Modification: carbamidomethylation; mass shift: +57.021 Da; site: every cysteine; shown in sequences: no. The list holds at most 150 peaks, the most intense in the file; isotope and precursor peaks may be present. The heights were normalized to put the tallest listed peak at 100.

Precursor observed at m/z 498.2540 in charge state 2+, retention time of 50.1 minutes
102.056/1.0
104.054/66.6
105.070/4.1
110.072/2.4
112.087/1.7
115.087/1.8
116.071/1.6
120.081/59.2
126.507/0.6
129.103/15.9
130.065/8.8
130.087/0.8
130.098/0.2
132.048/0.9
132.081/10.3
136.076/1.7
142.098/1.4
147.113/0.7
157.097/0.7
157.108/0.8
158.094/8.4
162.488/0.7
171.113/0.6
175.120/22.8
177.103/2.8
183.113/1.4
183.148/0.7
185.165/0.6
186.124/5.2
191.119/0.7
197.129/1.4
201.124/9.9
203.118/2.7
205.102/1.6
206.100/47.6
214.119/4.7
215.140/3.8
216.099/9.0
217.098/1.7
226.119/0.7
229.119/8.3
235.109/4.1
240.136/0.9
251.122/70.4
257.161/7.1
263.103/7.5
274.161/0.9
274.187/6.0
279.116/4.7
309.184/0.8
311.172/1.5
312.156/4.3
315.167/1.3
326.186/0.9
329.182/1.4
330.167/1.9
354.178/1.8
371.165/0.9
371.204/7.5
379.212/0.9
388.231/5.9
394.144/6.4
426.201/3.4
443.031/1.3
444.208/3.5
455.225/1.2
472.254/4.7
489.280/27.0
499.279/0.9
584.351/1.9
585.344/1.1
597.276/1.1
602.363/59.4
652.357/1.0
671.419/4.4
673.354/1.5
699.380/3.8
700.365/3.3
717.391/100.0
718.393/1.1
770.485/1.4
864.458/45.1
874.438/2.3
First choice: MFDLTNVR
Confidence in the match: 0.99
Mods: none; Elemental formula: C43H70N12O13S; Mass error: +2.9 ppm; Share of listed intensity explained: 80%; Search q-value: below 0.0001; Protein match: Sugar ABC transporter permease (FUT82_05775, A0AAE6M7L3); Order not shown by the fragments: none
Matched peaks:
- y1, 175.120
- y2, 274.187
- y3, 388.231
- y4, 489.280
- y5, 602.363
- y6, 717.391
- y7, 864.458
- b2, 279.116
- b3, 394.144
- y1-H2O, 157.108
- y1-NH3, 158.094
- y2-NH3, 257.161
- y3-NH3, 371.204
- y4-NH3, 472.254
- y5-H2O, 584.351
- y6-H2O, 699.380
- y6-NH3, 700.365
- a2, 251.122
- internal-NV-CO, 186.124
- internal-LT-H2O, 197.129
- internal-DL-CO, 201.124
- internal-NV, 214.119
- internal-LT, 215.140
- internal-TN, 216.099
- internal-DL, 229.119
- internal-FD-CO, 235.109
- internal-FD, 263.103
- internal-LTN-H2O, 311.172
- internal-DLT-H2O, 312.156
- internal-TNV, 315.167
- internal-LTN, 329.182
- internal-DLT, 330.167
- internal-DLTN, 444.208
- immonium M, 104.054
- immonium R-NH3, 112.087
- immonium F, 120.081
- y6 isotope, 718.393

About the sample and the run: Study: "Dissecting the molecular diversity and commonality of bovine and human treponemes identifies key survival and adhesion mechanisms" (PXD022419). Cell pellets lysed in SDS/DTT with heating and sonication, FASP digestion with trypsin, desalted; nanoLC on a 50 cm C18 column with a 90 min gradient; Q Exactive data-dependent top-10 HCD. enzyme=trypsin. Source instrument: Q Exactive.